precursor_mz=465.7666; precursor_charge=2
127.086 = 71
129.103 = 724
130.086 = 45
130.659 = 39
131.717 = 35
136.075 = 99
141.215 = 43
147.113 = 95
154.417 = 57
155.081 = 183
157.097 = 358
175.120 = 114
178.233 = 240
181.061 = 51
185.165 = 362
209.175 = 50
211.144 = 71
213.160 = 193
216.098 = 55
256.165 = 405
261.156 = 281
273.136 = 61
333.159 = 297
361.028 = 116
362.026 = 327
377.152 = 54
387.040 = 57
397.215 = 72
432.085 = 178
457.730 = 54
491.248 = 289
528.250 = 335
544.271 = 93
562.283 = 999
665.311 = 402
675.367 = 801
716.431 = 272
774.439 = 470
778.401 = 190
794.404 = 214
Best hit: GVVIATENK
Assignment confidence: secure
Modified residues: none | Chemical formula: C40H71N11O14 | Calculated mass: 929.5182 Da | Mass error: +0.5 ppm | Cleavages seen: 6 of 8 | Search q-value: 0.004 | Observed mass: 929.519 Da
Peaks accounted for: 147.113 y1, 261.156 y2, 491.248 y4, 562.283 y5, 675.367 y6, 774.439 y7, 157.097 b2, 256.165 b3, 130.086 y1-NH3, 544.271 y5-H2O, 273.136 y5-NH3²⁺, 129.103 a2, 185.165 internal VI-CO, 213.160 internal VI

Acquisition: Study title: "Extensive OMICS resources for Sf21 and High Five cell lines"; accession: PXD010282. The study covers Spodoptera frugiperda and Trichoplusia ni. Recorded for this sample: strain: High Five; material: cells; extract: tryptic peptides, high pH reversed-phase prefractionated; method: MaxQuant Andromeda peak list, HCD FTMS. Protease for the digest: trypsin. Processing: isotope clusters collapsed and converted to charge 1; other peaks left as measured.